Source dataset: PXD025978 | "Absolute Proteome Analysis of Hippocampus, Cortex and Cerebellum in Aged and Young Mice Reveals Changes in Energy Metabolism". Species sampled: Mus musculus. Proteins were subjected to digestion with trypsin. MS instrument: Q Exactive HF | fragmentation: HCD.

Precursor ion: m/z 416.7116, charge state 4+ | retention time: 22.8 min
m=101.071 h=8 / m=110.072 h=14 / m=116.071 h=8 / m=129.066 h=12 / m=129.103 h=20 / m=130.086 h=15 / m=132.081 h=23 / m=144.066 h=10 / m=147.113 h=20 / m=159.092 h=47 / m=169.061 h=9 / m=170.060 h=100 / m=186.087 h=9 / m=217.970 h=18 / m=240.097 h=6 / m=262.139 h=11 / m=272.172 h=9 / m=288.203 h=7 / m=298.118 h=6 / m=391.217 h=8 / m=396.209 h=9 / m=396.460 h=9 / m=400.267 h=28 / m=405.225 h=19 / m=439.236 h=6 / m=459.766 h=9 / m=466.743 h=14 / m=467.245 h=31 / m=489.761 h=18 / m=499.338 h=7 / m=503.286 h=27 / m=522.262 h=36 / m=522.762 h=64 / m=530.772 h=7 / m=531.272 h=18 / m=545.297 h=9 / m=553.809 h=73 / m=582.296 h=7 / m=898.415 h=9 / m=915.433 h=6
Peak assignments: 147.113 (y1), 582.296 (y9++), 915.433 (b7), 129.103 (y1-H2O), 130.086 (y1-NH3), 240.097 (b2-NH3), 898.415 (b7-NH3), 101.071 (a1)
Proposed sequence: QQMLEREM[+15.9949]AVREK, probability 90%
Formula: C67H118N22O23S2
Backbone bonds with an ion: 3 of 12
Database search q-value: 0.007
Protein match: Spectrin beta chain (Sptbn2, Q68FG2)
Protein's organism: Mus musculus
Observed mass: 1662.817 Da